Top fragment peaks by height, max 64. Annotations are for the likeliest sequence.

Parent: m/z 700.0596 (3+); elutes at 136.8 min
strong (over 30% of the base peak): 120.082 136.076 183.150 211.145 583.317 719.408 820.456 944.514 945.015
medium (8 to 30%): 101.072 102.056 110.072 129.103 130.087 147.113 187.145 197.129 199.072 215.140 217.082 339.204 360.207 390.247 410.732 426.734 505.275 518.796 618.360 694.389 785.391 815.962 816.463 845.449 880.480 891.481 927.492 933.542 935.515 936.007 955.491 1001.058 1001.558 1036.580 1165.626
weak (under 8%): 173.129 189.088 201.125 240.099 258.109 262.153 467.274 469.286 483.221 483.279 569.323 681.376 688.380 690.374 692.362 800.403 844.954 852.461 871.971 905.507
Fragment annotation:
* 147.113 = y1+ +K
* 390.247 = y3+ +RS
* 505.275 = y4+ +D
* 618.360 = y5+ +L
* 719.408 = y6+ +T
* 360.207 = y6++
* 820.456 = y7+ +T
* 410.732 = y7++
* 933.542 = y8+ +I
* 467.274 = y8++
* 681.376 = y12++
* 815.962 = y14++ +IR
* 880.480 = y15++ +E
* 944.514 = y16++ +Q
* 1001.058 = y17++ +I
* 211.145 = b2+ +PI
* 339.204 = b3+ +Q
* 852.461 = b7+
* 426.734 = b7++
* 483.279 = b8++ +L
* 1036.580 = b9+ +A
* 518.796 = b9++
* 1165.626 = b10+ +E
* 583.317 = b10++
* 129.103 = y1-H2O+
* 130.087 = y1-NH3+
* 871.971 = y15-NH3++
* 935.515 = y16-H2O++
* 936.007 = y16-NH3++
* 183.150 = a2+
* 694.389 = precursor-NH3+++
* 187.145 = int IT-CO
* 197.129 = int IT-H2O
* 215.140 = int IT
* 240.099 = int QE-H2O
* 258.109 = int QE
* 101.072 = imm. Q
* 102.056 = imm. E
* 816.463 = y14++ 13C
* 945.015 = y16++ 13C
* 1001.558 = y17++ 13C
Peptide matches:
1. PIQEIRDLAEITTLDRSK, 99%
Mods: none
Elemental formula: C90H156N26O31
Error: +6.7 ppm
Protein's organism: Homo sapiens
Stretches of unproven order: I5-R6, R16-S17

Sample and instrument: The specimen is from Homo sapiens. Recorded for this sample: method: Q Exactive, LC-MS/MS. Spectra were acquired by HCD fragmentation.